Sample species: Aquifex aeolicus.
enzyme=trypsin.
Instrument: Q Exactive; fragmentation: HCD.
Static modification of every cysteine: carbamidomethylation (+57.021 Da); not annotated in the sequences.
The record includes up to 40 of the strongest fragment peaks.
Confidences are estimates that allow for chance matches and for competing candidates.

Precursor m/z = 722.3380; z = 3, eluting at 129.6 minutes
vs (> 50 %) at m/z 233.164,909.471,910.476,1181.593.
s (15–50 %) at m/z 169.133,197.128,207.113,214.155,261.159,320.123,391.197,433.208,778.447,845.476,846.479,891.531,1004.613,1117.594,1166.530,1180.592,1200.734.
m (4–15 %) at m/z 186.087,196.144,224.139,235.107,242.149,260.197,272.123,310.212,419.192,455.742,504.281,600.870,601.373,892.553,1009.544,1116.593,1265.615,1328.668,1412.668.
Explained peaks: nothing assigned
Rank 1: GM(ox)YFISDEIYHGLVYEGR, 0.55 or SFFNAGQFVEQFDDEGAKK with an M+1 precursor, 0.15 or something unlisted, 0.30
More than one sequence is compatible with the scan.
Measured neutral mass: 2163.992 Da
Likely interfering peptide: QLPVILYQIQVK [z=2] - b(2) (242.149), y(6) (778.447), y(7) (891.531), y(8) (1004.613), y(10) (1200.734)